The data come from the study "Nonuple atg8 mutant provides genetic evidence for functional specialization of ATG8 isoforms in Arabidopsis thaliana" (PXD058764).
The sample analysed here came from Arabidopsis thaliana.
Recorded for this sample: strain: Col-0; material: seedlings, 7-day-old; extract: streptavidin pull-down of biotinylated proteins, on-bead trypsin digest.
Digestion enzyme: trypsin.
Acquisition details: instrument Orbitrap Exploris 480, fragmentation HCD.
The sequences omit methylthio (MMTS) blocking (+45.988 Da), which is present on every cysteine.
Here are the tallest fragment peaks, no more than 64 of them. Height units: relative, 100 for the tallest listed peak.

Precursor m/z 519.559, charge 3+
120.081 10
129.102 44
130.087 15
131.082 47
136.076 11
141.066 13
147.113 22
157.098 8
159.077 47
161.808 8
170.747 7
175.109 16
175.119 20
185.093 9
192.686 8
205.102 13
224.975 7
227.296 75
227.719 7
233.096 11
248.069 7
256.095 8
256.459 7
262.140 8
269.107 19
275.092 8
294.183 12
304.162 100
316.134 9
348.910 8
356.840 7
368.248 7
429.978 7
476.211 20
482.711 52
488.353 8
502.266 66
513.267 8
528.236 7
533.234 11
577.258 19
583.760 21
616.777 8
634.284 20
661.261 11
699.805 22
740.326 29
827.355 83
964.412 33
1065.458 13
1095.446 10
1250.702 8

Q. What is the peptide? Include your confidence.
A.
#1 GTMTTTHSYTGDQ[+0.9840]R: secure

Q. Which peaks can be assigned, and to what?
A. 175.119 y1, 304.162 y2, 476.211 y4, 577.258 y5, 740.326 y6, 827.355 y7, 964.412 y8, 482.711 y8++, 1065.458 y9, 533.234 y9++, 583.760 y10++, 634.284 y11++, 699.805 y12++, 159.077 b2, 141.066 b2-H2O, 131.082 a2, 205.102 internal-TM-CO, 233.096 internal-TM, 136.076 imm. Y